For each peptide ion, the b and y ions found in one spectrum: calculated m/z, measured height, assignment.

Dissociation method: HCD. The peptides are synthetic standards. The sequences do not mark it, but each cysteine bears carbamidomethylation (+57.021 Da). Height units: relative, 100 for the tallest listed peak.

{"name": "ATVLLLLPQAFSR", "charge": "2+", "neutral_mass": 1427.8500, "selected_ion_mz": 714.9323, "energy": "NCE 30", "ms2": [[173.092, 2, "b2+"], [175.119, 2, "y1+"], [262.151, 1, "y2+"], [272.160, 9, "b3+"], [353.188, 2, "y6++"], [385.245, 17, "b4+"], [409.219, 1, "y3+"], [480.257, 1, "y4+"], [498.329, 15, "b5+"], [608.315, 1, "y5+"], [611.413, 9, "b6+"], [705.368, 100, "y6+"], [724.497, 1, "b7+"], [818.452, 48, "y7+"], [931.536, 63, "y8+"], [1044.620, 32, "y9+"], [1157.704, 12, "y10+"], [1256.772, 2, "y11+"]]}

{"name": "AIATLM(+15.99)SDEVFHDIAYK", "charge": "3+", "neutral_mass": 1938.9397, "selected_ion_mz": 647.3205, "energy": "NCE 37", "ms2": [[147.113, 50, "y1+"], [185.128, 100, "b2+"], [256.166, 14, "b3+"], [310.176, 41, "y2+"], [357.213, 7, "b4+"], [373.695, 7, "y6++"], [381.213, 34, "y3+"], [447.229, 5, "y7++"], [494.297, 21, "y4+"], [496.764, 5, "y8++"], [609.324, 29, "y5+"], [662.314, 7, "y11++"], [735.832, 11, "y12++"], [746.383, 31, "y6+"], [792.374, 4, "y13++"], [893.452, 34, "y7+"], [992.520, 14, "y8+"], [1121.563, 8, "y9+"], [1236.589, 6, "y10+"], [1323.622, 19, "y11+"], [1470.657, 5, "y12+"]]}

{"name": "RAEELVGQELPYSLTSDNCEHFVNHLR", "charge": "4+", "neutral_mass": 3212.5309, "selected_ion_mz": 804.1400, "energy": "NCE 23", "ms2": [[175.119, 1, "y1+"], [288.203, 1, "y2+"], [300.161, 1, "b5++"], [349.695, 3, "b6++"], [357.188, 1, "b3+"], [378.206, 3, "b7++"], [425.262, 1, "y3+"], [442.235, 7, "b8++"], [461.754, 1, "y7++"], [486.231, 2, "b4+"], [506.757, 43, "b9++"], [539.305, 2, "y4+"], [563.299, 9, "b10++"], [599.315, 9, "b5+"], [606.291, 1, "y9++"], [611.825, 3, "b11++"], [638.373, 1, "y5+"], [663.312, 2, "y10++"], [693.357, 1, "b12++"], [696.990, 62, "y17+++"], [698.383, 26, "b6+"], [720.826, 3, "y11++"], [734.685, 8, "y18+++"], [736.873, 1, "b13++"], [755.405, 4, "b7+"], [764.341, 10, "y12++"], [785.442, 1, "y6+"], [793.415, 1, "b14++"], [814.865, 18, "y13++"], [839.392, 1, "y21+++"], [843.938, 1, "b15++"], [871.407, 9, "y14++"], [872.415, 3, "y22+++"], [883.463, 8, "b8+"], [914.923, 17, "y15++"], [922.501, 1, "y7+"], [996.455, 9, "y16++"], [1012.506, 36, "b9+"], [1044.981, 100, "y17++"], [1101.523, 4, "y18++"], [1125.590, 25, "b10+"], [1166.045, 3, "y19++"], [1258.585, 1, "y21++"], [1325.617, 1, "y10+"], [1385.706, 1, "b12+"]]}

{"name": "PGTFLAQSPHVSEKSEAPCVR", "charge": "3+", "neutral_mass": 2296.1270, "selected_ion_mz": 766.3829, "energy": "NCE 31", "ms2": [[155.081, 20, "b2+"], [175.119, 22, "y1+"], [256.129, 29, "b3+"], [403.198, 18, "b4+"], [516.282, 10, "b5+"], [518.764, 9, "b10++"], [531.271, 17, "y4+"], [587.319, 6, "b6+"], [602.308, 21, "y5+"], [631.314, 9, "y11++"], [699.843, 16, "y12++"], [715.377, 9, "b7+"], [731.350, 10, "y6+"], [740.383, 8, "b14++"], [748.370, 45, "y13++"], [791.886, 27, "y14++"], [818.383, 24, "y7+"], [848.420, 7, "b16++"], [855.915, 33, "y15++"], [883.939, 5, "b17++"], [891.434, 100, "y16++"], [946.477, 13, "y8+"], [947.976, 66, "y17++"], [1021.510, 30, "y18++"], [1072.034, 16, "y19++"], [1075.520, 9, "y9+"], [1100.544, 20, "y20++"], [1162.552, 30, "y10+"], [1261.620, 7, "y11+"], [1495.732, 6, "y13+"]]}

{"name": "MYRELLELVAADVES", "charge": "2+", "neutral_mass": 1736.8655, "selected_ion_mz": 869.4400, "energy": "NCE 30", "ms2": [[106.050, 13, "y1+"], [235.092, 27, "y2+"], [334.161, 15, "y3+"], [451.212, 6, "b3+"], [468.236, 29, "b7++"], [524.778, 84, "b8++"], [574.313, 64, "b9++"], [591.262, 10, "y6+"], [609.831, 36, "b10++"], [645.350, 8, "b11++"], [693.339, 14, "b5+"], [702.863, 10, "b12++"], [806.423, 29, "b6+"], [935.466, 95, "b7+"], [1048.550, 98, "b8+"], [1147.618, 100, "b9+"], [1218.655, 39, "b10+"], [1289.692, 28, "b11+"], [1404.719, 79, "b12+"], [1503.788, 18, "b13+"]]}

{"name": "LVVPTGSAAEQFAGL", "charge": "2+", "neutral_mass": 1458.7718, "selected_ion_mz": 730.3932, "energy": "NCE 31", "ms2": [[132.102, 18, "y1+"], [189.123, 34, "y2+"], [213.160, 100, "b2+"], [260.160, 17, "y3+"], [312.228, 30, "b3+"], [407.229, 7, "y4+"], [409.281, 1, "b4+"], [510.329, 1, "b5+"], [535.287, 4, "y5+"], [567.350, 2, "b6+"], [654.382, 5, "b7+"], [664.330, 1, "y6+"], [725.419, 7, "b8+"], [796.456, 10, "b9+"], [806.404, 1, "y8+"], [925.499, 9, "b10+"], [950.458, 1, "y10+"], [1053.557, 28, "b11+"], [1148.558, 15, "y12+"], [1200.626, 5, "b12+"], [1271.663, 1, "b13+"], [1328.684, 1, "b14+"]]}

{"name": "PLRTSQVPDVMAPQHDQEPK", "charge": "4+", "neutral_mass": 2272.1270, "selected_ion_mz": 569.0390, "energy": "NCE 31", "ms2": [[147.113, 10, "y1+"], [187.108, 4, "y3++"], [211.144, 4, "b2+"], [244.166, 37, "y2+"], [342.195, 64, "b6++"], [367.245, 3, "b3+"], [377.180, 4, "y6++"], [391.730, 23, "b7++"], [441.209, 2, "y7++"], [489.736, 22, "y8++"], [497.769, 7, "b9++"], [497.901, 79, "y13+++"], [501.267, 10, "y4+"], [525.254, 17, "y9++"], [530.924, 3, "y14+++"], [547.304, 4, "b10++"], [555.325, 4, "b5+"], [590.774, 13, "y10++"], [616.294, 6, "y5+"], [634.316, 3, "b17+++"], [636.304, 3, "y17+++"], [640.309, 30, "y11++"], [648.342, 5, "b12++"], [683.383, 98, "b6+"], [688.337, 6, "y18+++"], [697.822, 25, "y12++"], [746.348, 100, "y13++"], [753.353, 11, "y6+"], [760.898, 5, "b14++"], [782.452, 47, "b7+"], [795.883, 9, "y14++"], [978.464, 38, "y8+"], [1049.501, 12, "y9+"], [1180.542, 7, "y10+"]]}

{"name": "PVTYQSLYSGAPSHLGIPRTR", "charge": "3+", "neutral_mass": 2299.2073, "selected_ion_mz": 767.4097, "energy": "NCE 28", "ms2": [[175.119, 3, "y1+"], [197.128, 43, "b2+"], [265.164, 2, "y4++"], [298.176, 31, "b3+"], [350.217, 3, "y6++"], [461.239, 10, "b4+"], [475.288, 1, "y8++"], [529.320, 2, "y4+"], [567.331, 11, "y10++"], [589.298, 13, "b5+"], [602.849, 4, "y11++"], [631.360, 15, "y12++"], [674.876, 27, "y13++"], [676.330, 4, "b6+"], [699.426, 3, "y6+"], [744.859, 4, "b14++"], [756.408, 55, "y14++"], [789.414, 4, "b7+"], [801.402, 2, "b15++"], [812.950, 23, "y15++"], [829.912, 1, "b16++"], [856.466, 74, "y16++"], [920.495, 51, "y17++"], [1002.026, 44, "y18++"], [1052.550, 100, "y19++"], [1102.085, 9, "y20++"], [1167.568, 2, "b11+"], [1488.712, 1, "b14+"]]}